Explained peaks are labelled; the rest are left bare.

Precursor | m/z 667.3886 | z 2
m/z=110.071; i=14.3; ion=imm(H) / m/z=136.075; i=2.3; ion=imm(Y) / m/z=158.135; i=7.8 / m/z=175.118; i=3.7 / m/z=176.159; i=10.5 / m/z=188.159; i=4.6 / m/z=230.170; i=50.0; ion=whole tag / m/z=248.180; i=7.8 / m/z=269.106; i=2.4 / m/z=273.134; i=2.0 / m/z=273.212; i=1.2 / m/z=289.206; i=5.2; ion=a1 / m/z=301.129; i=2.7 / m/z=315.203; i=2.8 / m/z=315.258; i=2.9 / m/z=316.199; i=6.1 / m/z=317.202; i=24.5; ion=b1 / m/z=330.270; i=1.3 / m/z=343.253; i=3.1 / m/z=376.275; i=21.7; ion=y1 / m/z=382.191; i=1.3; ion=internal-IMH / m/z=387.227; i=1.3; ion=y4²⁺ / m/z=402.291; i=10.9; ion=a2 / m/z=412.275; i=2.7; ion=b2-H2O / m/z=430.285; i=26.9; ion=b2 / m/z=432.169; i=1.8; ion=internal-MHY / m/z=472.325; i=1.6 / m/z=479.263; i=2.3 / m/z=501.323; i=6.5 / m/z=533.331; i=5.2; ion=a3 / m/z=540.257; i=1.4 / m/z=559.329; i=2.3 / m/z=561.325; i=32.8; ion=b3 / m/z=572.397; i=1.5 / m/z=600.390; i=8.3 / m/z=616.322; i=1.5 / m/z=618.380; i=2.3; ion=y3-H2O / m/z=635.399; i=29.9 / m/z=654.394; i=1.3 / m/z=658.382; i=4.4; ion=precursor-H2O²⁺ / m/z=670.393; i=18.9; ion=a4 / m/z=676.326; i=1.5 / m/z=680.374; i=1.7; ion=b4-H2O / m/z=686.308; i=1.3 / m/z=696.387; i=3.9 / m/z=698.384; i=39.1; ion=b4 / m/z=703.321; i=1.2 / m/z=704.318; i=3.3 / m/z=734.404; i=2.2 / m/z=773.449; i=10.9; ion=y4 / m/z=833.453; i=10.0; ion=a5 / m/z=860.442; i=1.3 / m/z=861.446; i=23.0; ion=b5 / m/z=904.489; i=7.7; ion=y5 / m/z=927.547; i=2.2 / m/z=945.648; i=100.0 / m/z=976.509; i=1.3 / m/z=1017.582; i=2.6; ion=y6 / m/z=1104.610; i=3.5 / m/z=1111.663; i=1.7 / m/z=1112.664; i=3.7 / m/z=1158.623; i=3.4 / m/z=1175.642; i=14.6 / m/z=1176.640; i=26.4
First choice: (+229.16)-SIMHYPK(+229.16) - almost certain
Molecular formula: C56[13C]8H102N12[15N]2O14S
Monoisotopic mass: 1332.7630 Da
Precursor mass error: -0.2 ppm
Explained intensity: 53%
Bonds covered: 6 of 6
From protein: Metalloendopeptidase (NEMVEDRAFT_v1g140744, A7T0S0)
Position in protein: 166-172
Taxon: Nematostella vectensis
Stretches of unproven order: none

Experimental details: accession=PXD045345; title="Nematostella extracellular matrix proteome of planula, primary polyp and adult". The biological source of the sample is Nematostella vectensis. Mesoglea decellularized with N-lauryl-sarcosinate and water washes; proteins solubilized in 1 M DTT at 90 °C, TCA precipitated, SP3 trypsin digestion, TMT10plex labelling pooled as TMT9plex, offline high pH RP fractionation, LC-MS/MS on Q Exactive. Sample conditions: material: decellularized mesoglea (extracellular matrix). Digestion was done with trypsin. Instrument used: Q Exactive.